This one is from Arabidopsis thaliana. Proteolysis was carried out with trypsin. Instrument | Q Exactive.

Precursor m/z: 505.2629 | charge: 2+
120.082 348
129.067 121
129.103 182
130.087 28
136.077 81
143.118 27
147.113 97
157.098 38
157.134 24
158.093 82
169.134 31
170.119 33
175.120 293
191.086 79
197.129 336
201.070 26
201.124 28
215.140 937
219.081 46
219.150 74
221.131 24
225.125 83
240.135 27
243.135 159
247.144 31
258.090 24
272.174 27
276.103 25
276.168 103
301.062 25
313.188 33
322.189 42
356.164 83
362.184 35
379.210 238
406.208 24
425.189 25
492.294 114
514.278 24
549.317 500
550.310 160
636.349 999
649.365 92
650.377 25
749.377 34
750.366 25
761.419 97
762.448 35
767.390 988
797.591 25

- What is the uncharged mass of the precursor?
  It comes to 1008.511 Da, via (m/z − 1.00728) × 2.

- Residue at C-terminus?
  That is arginine (R).

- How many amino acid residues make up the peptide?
  Its length is 9 residues.

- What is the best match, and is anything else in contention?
  EIMSGLGFR
Estimated confidence: 99%
Competing matches: nothing close

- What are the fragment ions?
  immonium F: 120.082
y(1)-17: 158.093
y(1): 175.120
int MS-28: 191.086
int MS-18: 201.070
a(2): 215.140
int MS: 219.081
b(2)-18: 225.125
b(2): 243.135
int MSG-18: 258.090
int MSG: 276.103
y(2): 322.189
b(3)-18: 356.164
y(3)-17: 362.184
y(3): 379.210
y(4): 492.294
y(5): 549.317
y(6): 636.349
y(7)-18: 749.377
y(7)-17: 750.366
y(7): 767.390

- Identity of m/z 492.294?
  That peak, m/z 492.294, is y(4): the last 4 residues (LGFR), charge 1+.

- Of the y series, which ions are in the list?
  y1, y2, y3, y4, y5, y6 and y7.